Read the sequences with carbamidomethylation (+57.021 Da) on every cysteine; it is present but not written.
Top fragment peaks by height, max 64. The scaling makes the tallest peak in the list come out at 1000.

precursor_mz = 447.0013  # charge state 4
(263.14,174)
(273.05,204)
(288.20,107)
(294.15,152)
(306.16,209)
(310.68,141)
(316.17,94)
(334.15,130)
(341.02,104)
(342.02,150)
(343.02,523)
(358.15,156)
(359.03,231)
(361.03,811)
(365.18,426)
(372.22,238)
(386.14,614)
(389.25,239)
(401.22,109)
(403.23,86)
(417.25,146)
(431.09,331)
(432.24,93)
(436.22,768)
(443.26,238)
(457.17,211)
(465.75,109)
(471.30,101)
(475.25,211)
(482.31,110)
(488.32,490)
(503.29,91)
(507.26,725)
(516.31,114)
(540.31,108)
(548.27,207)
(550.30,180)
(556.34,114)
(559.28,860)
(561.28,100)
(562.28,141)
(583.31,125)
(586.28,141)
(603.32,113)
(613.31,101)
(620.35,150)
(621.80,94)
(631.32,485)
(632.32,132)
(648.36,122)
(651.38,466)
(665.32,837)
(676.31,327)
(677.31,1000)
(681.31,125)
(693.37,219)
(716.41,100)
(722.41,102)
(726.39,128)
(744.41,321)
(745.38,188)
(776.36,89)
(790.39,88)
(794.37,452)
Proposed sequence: RKDALLITAEAQAQEK (confidence 60%)
Fragment matches: y4 = 475.25, y5-NH3 = 586.28, y5 = 603.32

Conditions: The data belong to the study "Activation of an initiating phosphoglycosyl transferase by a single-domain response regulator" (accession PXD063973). The analysed material came from Myxococcus xanthus DK 1622. The peptides result from digestion with trypsin. Setup: Orbitrap Exploris 480, HCD.